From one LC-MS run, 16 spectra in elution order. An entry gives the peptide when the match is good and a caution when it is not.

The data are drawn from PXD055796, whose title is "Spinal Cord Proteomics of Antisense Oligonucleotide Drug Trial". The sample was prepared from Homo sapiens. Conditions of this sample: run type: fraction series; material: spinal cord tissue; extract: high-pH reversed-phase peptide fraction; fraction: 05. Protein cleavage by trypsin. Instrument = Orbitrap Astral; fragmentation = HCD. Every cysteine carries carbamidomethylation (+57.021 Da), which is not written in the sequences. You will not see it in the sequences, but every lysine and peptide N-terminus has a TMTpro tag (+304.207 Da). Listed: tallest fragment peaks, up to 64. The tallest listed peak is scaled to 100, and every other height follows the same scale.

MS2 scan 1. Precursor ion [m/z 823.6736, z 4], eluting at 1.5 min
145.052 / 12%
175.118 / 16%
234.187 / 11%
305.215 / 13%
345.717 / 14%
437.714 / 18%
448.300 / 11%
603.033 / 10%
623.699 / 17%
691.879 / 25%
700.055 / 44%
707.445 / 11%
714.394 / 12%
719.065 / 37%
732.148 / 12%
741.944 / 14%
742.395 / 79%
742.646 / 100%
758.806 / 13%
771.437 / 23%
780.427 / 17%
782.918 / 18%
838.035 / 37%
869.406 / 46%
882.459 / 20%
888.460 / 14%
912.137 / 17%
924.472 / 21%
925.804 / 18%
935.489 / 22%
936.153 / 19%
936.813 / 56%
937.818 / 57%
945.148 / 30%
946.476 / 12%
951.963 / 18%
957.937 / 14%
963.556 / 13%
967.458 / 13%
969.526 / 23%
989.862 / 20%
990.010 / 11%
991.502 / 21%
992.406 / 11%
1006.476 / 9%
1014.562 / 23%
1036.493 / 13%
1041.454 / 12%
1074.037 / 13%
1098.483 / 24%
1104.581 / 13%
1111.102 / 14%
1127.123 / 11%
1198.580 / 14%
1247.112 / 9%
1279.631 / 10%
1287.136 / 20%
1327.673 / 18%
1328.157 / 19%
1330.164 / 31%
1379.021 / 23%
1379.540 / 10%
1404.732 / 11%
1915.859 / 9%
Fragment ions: nothing assigned
Top hit: unassigned

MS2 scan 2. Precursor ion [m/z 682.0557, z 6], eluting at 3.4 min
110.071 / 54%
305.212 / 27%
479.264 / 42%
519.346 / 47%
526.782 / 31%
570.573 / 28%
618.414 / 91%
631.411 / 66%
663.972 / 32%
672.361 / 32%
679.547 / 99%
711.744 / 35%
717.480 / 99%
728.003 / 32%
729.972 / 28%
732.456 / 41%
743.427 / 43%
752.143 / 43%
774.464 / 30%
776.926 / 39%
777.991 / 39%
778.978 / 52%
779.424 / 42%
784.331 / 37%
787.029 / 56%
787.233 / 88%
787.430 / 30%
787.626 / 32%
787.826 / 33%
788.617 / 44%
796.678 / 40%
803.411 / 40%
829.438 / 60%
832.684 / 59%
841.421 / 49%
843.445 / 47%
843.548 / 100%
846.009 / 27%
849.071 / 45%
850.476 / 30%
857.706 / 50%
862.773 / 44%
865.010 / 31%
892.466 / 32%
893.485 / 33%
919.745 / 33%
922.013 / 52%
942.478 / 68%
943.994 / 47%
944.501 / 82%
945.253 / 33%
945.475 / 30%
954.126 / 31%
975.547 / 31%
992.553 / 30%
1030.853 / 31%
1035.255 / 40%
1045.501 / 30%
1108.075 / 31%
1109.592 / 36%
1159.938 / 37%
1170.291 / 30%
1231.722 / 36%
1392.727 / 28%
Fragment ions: nothing assigned
Top hit: no peptide assigned

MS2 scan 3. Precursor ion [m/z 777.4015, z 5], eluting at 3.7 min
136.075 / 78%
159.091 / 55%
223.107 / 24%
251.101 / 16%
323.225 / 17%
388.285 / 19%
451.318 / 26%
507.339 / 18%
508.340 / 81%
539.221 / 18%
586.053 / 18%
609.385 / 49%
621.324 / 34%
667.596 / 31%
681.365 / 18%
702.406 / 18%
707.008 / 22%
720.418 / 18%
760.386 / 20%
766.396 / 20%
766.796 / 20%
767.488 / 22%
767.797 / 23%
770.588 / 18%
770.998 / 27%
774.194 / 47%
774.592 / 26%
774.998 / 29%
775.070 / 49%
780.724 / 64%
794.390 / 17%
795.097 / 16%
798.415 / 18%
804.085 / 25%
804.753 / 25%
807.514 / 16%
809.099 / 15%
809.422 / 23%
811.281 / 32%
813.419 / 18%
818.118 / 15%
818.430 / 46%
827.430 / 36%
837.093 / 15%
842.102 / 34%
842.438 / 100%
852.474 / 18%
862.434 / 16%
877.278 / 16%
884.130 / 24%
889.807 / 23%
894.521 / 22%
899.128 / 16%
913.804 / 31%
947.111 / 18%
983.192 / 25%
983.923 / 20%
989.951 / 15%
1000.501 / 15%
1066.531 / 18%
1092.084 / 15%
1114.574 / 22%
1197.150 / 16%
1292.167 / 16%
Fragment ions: nothing assigned
Top hit: unidentified

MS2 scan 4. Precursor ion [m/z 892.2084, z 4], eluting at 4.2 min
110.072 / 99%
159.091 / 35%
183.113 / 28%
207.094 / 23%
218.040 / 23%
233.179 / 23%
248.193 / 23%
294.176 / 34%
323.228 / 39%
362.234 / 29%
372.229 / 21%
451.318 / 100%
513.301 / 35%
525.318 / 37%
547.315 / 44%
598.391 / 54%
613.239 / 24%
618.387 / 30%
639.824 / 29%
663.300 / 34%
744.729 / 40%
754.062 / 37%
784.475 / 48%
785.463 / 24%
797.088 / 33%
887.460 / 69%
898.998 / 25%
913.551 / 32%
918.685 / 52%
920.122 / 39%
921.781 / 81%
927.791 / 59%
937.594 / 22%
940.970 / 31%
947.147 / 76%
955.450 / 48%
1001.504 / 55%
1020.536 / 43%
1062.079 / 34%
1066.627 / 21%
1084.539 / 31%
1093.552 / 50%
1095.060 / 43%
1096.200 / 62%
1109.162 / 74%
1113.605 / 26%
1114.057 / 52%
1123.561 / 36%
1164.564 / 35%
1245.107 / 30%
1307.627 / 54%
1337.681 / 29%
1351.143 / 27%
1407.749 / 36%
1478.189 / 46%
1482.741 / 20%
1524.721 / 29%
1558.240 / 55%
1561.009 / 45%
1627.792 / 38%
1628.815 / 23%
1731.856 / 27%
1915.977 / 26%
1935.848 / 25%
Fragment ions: nothing assigned
Top hit: unassigned

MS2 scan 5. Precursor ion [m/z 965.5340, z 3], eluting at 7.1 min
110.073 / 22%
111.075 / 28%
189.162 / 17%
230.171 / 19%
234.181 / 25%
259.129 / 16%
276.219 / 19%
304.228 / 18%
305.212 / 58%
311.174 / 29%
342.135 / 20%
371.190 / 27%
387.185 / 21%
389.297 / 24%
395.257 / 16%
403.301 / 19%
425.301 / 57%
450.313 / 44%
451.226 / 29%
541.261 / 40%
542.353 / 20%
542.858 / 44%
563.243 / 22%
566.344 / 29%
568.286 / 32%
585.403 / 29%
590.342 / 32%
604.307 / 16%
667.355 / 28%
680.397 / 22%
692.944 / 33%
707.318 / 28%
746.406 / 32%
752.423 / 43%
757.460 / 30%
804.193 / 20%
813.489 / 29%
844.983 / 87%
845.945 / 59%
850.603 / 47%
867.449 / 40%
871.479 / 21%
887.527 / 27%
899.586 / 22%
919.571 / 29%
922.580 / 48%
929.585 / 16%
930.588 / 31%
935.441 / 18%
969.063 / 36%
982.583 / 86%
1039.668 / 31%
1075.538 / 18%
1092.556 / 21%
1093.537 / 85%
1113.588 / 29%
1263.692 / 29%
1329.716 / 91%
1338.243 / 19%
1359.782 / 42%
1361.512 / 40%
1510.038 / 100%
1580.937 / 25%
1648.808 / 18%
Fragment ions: 566.344 y2 +DK, 752.423 y3 +W, 867.449 y4 +D, 1093.537 y6 +PE, 850.603 b2 +IK, 542.858 b4 2+ +PH, 844.983 b9 2+, 1075.538 y6-H2O, 110.073 immonium H, 305.212 intact tag
Top hit: IKPHLM[Oxidation]SQELPEDWDK
Confidence in the match: 90%
Precursor mass error: -1.0 ppm

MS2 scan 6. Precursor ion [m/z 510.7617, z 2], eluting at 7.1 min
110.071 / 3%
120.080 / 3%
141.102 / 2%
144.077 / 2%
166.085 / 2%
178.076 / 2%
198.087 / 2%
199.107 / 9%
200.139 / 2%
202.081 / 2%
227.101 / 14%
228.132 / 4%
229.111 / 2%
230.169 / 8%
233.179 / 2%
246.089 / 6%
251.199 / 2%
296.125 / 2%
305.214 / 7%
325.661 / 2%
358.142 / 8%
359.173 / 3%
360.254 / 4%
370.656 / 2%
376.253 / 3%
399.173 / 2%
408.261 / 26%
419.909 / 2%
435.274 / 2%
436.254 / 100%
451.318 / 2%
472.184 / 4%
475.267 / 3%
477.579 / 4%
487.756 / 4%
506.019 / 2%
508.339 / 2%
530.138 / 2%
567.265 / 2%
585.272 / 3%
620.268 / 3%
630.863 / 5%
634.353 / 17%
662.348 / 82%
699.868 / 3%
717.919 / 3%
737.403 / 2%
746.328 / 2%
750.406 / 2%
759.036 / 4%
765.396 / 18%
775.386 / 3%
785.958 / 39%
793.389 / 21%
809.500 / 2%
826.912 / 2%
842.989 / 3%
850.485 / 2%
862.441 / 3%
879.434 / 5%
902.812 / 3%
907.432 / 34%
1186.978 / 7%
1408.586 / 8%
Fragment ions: nothing assigned
Top hit: not identified

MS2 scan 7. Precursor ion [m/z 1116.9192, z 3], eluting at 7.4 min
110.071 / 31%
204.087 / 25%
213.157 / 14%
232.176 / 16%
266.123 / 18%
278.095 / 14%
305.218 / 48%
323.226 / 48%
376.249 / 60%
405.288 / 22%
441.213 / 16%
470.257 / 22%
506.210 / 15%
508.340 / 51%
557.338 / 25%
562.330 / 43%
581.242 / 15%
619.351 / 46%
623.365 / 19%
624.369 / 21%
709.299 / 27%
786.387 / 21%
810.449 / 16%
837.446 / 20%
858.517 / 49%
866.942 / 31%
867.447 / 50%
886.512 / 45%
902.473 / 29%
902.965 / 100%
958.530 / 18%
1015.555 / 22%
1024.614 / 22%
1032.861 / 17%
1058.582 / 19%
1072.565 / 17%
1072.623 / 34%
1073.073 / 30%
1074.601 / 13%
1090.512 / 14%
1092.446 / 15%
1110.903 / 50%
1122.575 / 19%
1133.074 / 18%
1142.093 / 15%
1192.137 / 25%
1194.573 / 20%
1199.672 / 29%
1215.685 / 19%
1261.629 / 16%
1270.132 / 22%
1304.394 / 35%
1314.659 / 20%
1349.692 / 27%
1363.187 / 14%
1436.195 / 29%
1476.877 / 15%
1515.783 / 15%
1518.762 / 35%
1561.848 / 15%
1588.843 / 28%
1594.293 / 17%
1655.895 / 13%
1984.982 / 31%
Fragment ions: nothing assigned
Top hit: unidentified

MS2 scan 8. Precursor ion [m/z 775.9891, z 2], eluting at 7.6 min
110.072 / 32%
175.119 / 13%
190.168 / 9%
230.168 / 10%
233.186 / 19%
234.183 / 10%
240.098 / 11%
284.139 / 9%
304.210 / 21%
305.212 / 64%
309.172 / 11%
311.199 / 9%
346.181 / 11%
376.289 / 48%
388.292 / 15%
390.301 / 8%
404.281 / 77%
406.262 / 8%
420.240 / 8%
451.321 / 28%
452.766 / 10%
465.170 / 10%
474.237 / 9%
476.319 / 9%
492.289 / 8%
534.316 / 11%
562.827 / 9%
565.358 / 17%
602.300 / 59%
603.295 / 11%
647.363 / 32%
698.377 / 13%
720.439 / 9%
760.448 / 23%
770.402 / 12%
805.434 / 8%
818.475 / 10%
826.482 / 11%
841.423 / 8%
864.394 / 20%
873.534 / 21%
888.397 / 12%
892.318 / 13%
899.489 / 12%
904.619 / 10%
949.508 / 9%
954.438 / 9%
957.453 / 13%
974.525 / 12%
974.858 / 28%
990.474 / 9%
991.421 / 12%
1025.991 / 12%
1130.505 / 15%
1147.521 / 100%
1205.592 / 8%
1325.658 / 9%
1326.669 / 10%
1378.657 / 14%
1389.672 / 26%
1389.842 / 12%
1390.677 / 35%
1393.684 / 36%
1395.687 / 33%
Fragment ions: 451.321 y1 +K, 565.358 y2 +N, 904.619 y5 +ILI, 647.363 b3 +ENV, 760.448 b4 +I, 873.534 b5 +L, 406.262 a1, 305.212 intact tag
Top hit: ENVILINK
Confidence in the match: 70%

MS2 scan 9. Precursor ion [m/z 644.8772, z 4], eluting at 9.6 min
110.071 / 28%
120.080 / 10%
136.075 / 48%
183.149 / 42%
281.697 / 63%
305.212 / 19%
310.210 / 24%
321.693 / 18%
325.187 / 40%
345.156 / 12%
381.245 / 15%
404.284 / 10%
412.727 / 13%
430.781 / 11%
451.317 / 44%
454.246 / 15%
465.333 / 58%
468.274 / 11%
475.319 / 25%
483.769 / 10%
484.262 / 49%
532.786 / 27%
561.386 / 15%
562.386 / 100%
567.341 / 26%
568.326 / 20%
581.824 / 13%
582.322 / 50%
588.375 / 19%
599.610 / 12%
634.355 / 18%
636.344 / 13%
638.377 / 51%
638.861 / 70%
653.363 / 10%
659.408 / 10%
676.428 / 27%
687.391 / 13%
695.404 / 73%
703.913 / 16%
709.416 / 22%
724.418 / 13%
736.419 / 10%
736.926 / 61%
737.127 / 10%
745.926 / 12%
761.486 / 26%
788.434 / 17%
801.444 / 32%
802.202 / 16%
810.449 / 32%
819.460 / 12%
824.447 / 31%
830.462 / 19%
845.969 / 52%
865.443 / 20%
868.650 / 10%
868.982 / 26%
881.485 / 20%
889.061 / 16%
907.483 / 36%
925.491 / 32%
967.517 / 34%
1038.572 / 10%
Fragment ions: 451.317 y1 +K, 404.284 b1 +V, 475.319 b2 +A, 830.462 b5 +PEE, 967.517 b6 +H, 484.262 b6 2+, 532.786 b7 2+ +P, 110.071 immonium H, 305.212 intact tag
Top hit: VAPEEHPILLTEAPLNPK
Confidence in the match: 55%

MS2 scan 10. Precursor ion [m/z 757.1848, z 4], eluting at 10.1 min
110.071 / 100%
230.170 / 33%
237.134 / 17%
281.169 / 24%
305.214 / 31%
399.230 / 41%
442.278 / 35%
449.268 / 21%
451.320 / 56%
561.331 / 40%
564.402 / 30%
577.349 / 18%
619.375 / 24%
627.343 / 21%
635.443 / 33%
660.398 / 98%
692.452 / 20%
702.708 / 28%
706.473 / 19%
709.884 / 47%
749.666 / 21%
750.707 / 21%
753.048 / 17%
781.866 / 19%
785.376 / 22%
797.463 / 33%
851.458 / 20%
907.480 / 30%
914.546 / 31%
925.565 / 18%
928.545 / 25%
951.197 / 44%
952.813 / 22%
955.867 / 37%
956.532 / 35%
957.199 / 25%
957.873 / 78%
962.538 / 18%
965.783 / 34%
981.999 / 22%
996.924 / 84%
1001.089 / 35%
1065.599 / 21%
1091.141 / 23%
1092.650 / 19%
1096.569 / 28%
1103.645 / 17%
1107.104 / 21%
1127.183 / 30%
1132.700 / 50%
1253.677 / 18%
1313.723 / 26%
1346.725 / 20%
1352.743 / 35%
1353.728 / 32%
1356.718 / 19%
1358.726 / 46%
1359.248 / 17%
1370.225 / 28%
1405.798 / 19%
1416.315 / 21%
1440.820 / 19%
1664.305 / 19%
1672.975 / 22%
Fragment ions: nothing assigned
Top hit: unknown

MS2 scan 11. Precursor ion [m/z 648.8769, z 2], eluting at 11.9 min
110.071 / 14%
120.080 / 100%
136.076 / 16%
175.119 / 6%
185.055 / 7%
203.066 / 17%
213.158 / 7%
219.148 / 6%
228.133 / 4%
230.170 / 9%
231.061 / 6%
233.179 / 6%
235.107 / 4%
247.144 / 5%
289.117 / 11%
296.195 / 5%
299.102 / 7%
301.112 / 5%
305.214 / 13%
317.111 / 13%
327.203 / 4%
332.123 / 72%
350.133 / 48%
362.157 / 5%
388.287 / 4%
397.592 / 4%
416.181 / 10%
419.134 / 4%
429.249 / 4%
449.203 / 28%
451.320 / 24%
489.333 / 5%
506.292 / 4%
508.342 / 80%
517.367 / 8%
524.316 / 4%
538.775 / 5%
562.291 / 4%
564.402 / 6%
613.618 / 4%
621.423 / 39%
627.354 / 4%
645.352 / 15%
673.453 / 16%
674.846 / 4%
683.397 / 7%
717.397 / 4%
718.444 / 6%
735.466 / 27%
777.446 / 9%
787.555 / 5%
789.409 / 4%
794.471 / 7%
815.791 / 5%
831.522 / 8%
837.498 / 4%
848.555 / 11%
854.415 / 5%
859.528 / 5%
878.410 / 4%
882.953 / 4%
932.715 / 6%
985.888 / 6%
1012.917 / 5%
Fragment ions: nothing assigned
Top hit: no peptide assigned

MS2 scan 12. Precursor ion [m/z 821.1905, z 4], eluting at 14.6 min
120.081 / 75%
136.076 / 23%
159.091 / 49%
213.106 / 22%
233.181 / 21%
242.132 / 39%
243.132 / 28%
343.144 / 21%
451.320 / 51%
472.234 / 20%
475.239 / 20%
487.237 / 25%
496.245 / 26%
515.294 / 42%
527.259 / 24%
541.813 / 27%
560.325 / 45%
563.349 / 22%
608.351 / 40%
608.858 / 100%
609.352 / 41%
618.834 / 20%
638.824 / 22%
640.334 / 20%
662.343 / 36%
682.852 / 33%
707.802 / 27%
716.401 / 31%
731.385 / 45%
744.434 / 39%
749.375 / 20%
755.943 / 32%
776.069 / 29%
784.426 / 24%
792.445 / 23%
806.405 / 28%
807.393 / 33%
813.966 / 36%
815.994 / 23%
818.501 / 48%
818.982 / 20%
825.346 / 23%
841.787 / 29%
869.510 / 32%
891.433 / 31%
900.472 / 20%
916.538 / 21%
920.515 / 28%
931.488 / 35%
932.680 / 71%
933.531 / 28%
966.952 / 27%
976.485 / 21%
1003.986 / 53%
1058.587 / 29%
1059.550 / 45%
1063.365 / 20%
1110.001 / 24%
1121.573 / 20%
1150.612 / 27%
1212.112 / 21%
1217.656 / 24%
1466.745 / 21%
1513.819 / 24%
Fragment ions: nothing assigned
Top hit: unidentified

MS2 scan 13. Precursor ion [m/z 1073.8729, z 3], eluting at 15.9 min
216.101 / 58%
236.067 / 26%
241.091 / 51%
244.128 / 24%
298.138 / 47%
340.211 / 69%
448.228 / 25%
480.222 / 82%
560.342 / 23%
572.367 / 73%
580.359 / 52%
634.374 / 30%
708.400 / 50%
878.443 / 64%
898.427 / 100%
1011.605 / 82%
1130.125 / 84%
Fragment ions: nothing assigned
Top hit: no confident match

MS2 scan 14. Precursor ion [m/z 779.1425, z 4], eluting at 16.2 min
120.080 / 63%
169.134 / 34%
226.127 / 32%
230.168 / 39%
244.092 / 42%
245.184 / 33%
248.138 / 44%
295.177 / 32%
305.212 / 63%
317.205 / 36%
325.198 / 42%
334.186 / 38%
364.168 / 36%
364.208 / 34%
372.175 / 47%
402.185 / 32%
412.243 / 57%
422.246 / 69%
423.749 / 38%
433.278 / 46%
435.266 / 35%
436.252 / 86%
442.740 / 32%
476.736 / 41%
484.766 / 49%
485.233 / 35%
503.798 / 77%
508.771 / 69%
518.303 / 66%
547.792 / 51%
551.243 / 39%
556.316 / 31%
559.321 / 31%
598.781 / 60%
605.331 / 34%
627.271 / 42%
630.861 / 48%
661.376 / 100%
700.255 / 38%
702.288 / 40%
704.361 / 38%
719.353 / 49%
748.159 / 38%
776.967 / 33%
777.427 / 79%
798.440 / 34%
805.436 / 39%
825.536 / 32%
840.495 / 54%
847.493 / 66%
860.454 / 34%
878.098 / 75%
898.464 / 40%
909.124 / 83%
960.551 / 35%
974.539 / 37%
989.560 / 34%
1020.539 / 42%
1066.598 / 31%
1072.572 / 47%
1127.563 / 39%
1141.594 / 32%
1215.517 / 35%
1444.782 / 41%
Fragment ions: nothing assigned
Top hit: no reliable match

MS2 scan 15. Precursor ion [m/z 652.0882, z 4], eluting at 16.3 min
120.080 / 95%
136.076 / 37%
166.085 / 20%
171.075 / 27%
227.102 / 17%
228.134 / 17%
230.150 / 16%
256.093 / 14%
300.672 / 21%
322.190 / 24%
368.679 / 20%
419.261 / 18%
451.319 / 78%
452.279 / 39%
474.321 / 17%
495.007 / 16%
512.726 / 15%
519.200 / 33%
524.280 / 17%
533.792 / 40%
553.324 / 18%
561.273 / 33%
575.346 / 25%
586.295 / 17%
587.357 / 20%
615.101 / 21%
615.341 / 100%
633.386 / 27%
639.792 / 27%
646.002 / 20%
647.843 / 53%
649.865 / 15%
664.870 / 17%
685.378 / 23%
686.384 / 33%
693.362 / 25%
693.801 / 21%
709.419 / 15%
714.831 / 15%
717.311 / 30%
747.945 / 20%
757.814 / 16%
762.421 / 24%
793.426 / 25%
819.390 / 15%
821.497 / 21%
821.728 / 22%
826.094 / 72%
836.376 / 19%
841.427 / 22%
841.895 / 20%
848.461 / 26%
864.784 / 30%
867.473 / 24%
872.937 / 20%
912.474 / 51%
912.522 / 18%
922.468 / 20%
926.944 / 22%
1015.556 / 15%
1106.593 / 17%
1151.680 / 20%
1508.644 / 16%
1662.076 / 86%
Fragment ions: nothing assigned
Top hit: none found

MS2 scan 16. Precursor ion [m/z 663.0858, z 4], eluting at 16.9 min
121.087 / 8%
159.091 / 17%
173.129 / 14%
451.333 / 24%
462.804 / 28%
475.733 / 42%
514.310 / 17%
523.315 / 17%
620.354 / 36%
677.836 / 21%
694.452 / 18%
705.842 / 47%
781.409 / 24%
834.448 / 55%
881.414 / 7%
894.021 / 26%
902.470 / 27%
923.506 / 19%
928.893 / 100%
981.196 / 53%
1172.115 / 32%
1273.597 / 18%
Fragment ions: nothing assigned
Top hit: unidentified